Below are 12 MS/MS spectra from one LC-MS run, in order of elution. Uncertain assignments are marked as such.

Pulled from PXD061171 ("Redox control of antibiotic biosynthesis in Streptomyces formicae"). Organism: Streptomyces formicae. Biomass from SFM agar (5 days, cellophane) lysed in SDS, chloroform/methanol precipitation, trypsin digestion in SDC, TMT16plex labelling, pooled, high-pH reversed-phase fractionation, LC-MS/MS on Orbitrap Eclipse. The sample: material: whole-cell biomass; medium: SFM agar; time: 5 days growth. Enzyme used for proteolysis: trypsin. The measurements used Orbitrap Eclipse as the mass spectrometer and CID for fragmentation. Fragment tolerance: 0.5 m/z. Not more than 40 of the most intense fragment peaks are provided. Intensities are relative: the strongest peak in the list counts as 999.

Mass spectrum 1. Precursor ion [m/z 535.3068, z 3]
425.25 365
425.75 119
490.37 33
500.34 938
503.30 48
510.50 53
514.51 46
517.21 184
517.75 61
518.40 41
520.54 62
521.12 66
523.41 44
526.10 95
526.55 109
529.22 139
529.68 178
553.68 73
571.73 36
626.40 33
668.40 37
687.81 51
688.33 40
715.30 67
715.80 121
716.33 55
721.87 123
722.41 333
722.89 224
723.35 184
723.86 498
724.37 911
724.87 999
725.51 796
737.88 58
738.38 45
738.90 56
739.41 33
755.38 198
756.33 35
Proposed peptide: [TMTpro]-TGYEANGK[TMTpro]R [90%]
Fragment annotation: 425.25 [y5^2+], 626.40 [b3], 755.38 [b4], 715.80 [b8^2+], 529.68 [parent-18^3+], 756.33 [b4 iso1]

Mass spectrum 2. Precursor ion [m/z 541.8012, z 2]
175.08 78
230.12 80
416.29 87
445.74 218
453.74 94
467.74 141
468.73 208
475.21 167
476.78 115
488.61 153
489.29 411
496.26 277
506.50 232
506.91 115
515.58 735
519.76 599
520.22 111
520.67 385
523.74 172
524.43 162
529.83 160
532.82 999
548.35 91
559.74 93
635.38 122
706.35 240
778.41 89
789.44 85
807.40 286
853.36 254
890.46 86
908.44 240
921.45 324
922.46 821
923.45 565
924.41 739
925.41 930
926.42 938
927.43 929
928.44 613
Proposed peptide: [TMTpro]-GLC[Carbamidomethyl]ATTR [90%]
Fragment annotation: 175.08 [y1], 475.21 [b2], 635.38 [b3], 706.35 [b4], 807.40 [b5], 908.44 [b6], 789.44 [b5-18], 890.46 [b6-18], 532.82 [parent-18^2+]

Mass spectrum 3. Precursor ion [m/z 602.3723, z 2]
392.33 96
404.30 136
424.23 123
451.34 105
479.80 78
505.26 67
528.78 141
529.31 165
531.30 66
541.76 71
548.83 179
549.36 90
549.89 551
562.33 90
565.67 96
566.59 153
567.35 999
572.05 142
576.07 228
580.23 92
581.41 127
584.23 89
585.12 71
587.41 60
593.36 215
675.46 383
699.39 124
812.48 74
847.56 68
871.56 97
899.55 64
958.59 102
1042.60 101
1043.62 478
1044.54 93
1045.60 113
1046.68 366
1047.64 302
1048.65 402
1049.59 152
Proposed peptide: [TMTpro]-SLGIPVTGR [90%]
Fragment annotation: 529.31 [y5], 699.39 [y7], 812.48 [y8], 392.33 [b1], 505.26 [b2], 562.33 [b3], 675.46 [b4], 871.56 [b6], 593.36 [parent-18^2+]

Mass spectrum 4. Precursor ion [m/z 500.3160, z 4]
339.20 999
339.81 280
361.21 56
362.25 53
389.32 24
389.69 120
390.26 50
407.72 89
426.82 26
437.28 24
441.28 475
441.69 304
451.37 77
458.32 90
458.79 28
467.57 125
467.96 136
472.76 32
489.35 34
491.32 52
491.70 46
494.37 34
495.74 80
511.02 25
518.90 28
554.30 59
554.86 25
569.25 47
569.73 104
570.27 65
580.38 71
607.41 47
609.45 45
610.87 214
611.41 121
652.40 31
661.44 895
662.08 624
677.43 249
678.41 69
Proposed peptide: [TMTpro]-K[TMTpro]ALDALTPEK[TMTpro] [99%]
Fragment annotation: 451.37 [y1], 580.38 [y2], 677.43 [y3], 339.20 [y3^2+], 389.69 [y4^2+], 610.87 [b6^2+], 661.44 [b7^2+], 678.41 [y3 iso1]

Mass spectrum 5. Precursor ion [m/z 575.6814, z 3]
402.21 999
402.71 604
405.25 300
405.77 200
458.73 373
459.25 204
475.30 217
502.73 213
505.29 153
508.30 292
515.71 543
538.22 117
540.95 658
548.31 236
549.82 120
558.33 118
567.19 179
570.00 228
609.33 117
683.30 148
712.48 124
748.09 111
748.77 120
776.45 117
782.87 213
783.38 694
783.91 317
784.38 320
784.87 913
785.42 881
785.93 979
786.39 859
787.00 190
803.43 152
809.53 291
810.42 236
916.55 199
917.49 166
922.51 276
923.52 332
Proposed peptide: [TMTpro]-RLNDLPGFGK[TMTpro] [90%]
Fragment annotation: 508.30 [y2], 712.48 [y4], 809.53 [y5], 405.25 [y5^2+], 922.51 [y6], 803.43 [b4], 402.21 [b4^2+], 916.55 [b5], 458.73 [b5^2+], 609.33 [b8^2+], 785.42 [b4-18], 570.00 [parent-18^3+]

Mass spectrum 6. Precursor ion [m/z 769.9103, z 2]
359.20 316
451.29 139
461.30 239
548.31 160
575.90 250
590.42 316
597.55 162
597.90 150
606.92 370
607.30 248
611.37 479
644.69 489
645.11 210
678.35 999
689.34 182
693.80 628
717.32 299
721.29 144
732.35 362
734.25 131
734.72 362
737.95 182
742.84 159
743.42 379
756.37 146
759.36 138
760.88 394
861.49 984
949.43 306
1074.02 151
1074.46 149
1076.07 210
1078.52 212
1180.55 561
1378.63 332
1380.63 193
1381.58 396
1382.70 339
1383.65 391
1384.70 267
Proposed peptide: [TMTpro]-GVEVGDGFDLAR [90%]
Fragment annotation: 359.20 [y3], 678.35 [y6], 949.43 [y9], 1078.52 [y10], 461.30 [b2], 590.42 [b3], 689.34 [b4], 861.49 [b6], 1180.55 [b9], 760.88 [parent-18^2+]

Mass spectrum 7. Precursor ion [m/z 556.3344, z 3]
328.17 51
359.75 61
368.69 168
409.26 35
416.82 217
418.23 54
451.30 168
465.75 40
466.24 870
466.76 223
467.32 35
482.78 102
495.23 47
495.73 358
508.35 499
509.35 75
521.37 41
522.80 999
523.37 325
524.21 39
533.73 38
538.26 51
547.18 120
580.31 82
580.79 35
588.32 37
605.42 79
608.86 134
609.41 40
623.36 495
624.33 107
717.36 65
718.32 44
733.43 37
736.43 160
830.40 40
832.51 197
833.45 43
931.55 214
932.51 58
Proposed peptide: [TMTpro]-LDADLLAEAK[TMTpro] [95%]
Fragment annotation: 451.30 [y1], 832.51 [b5], 416.82 [b5^2+], 608.86 [b9^2+], 931.55 [y6-17], 523.37 [y7-18^2+], 833.45 [b5 iso1], 932.51 [y6-17 iso1]

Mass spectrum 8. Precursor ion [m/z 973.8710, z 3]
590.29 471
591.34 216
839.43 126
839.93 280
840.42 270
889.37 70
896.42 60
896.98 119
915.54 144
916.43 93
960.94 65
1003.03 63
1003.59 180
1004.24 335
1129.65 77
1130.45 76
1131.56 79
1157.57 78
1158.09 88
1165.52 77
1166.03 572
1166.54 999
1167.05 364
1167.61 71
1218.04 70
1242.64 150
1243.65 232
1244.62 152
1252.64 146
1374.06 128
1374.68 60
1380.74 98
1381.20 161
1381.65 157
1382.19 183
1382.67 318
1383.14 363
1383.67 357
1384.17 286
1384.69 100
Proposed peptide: [TMTpro]-LGDPLDK[TMTpro]NTDIGAINSAEQLAR [60%] / other [40%]
Fragment annotation: 1129.65 [y11], 1242.64 [y12], 1003.03 [y16^2+], 1166.03 [y19^2+], 590.29 [b3], 915.54 [b6], 839.93 [b10^2+], 896.42 [b11^2+], 591.34 [b3 iso1], 916.43 [b6 iso1]

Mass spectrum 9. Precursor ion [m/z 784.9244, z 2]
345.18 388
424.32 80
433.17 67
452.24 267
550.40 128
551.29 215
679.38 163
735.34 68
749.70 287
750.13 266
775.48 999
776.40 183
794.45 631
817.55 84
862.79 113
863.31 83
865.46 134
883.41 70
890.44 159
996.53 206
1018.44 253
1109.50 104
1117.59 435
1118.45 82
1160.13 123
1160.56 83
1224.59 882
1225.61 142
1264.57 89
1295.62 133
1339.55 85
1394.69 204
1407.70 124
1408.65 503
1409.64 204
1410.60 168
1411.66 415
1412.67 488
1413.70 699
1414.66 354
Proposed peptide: [TMTpro]-FVQDAMLDAVR [99%]
Fragment annotation: 345.18 [y3], 775.48 [y7], 890.44 [y8], 1018.44 [y9], 1117.59 [y10], 452.24 [b1], 551.29 [b2], 679.38 [b3], 794.45 [b4], 865.46 [b5], 433.17 [b5^2+], 996.53 [b6], 1109.50 [b7], 1224.59 [b8], 1295.62 [b9], 1394.69 [b10], 550.40 [y10-18^2+], 424.32 [a1], 1118.45 [y10 iso1], 1225.61 [b8 iso1]

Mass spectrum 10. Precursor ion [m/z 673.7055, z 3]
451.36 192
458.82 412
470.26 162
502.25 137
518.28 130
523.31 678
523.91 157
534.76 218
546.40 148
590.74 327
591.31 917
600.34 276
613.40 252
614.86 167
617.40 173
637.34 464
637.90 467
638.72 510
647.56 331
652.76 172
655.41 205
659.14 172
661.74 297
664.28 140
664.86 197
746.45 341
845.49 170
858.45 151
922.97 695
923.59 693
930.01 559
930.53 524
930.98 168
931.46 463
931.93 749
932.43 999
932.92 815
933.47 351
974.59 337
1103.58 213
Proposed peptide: [TMTpro]-ALGAELDEIRETLER [99%]
Fragment annotation: 518.28 [y4], 647.56 [y5], 458.82 [y7^2+], 523.31 [y8^2+], 637.34 [y10^2+], 546.40 [b3], 617.40 [b4], 746.45 [b5], 974.59 [b7], 1103.58 [b8], 858.45 [b13^2+], 922.97 [b14^2+]

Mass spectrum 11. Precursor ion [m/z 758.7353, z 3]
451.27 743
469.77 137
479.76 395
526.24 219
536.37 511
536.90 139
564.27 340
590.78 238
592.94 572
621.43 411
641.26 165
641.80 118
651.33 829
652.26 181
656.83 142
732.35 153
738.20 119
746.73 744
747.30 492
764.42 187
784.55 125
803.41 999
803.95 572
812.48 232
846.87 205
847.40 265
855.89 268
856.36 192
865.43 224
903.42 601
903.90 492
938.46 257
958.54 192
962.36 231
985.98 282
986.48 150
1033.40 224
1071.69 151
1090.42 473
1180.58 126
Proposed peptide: [TMTpro]-AQTGFELETQTLSLFER [90%]
Fragment annotation: 451.27 [y3], 564.27 [y4], 651.33 [y5], 764.42 [y6], 865.43 [y7], 938.46 [b6], 469.77 [b6^2+], 526.24 [b7^2+], 1180.58 [b8], 590.78 [b8^2+], 641.26 [b9^2+], 812.48 [b12^2+], 855.89 [b13^2+], 985.98 [b15^2+], 803.41 [b12-18^2+], 846.87 [b13-18^2+], 903.42 [b14-18^2+], 652.26 [y5 iso1]

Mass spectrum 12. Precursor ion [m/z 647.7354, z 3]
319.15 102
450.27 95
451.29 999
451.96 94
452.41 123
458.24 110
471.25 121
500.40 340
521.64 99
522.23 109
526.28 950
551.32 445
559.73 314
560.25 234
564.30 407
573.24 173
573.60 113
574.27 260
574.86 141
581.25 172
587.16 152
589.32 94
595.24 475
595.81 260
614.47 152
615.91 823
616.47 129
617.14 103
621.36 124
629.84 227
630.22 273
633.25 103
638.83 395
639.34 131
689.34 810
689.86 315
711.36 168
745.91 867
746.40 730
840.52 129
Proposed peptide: [TMTpro]-VTLILADAEFLK[TMTpro] [90%]
Fragment annotation: 451.29 [y1], 564.30 [y2], 711.36 [y3], 840.52 [y4], 458.24 [b6^2+], 551.32 [b8^2+], 615.91 [b9^2+], 689.34 [b10^2+], 745.91 [b11^2+]